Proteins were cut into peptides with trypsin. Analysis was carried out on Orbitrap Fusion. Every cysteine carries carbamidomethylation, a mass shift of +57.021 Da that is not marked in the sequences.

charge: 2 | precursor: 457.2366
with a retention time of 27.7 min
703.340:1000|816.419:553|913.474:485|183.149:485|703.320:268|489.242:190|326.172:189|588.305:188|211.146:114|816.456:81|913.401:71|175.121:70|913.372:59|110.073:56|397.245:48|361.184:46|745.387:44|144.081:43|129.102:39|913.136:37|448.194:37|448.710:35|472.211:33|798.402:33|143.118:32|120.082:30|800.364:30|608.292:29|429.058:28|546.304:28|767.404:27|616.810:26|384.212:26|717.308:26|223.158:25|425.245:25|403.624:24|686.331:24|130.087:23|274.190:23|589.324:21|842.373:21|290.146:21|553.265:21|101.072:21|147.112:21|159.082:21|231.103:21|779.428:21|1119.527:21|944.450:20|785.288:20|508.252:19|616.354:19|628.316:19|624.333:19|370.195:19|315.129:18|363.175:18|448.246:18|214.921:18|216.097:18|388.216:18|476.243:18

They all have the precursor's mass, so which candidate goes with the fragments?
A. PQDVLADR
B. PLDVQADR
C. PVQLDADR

PLDVQADR, candidate B. Matched b and y ions per candidate: 5 for A, 11 for B and 5 for C.

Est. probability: 99%
Identified fragments:
175.121,y1
290.146,y2
361.184,y3
489.242,y4
588.305,y5
703.340,y6
816.419,y7
211.146,b2
326.172,b3
425.245,b4
624.333,b6
472.211,y4-NH3
798.402,y7-H2O
183.149,a2
397.245,a4
913.474,prec
315.129,internal QAD
101.072,Q immonium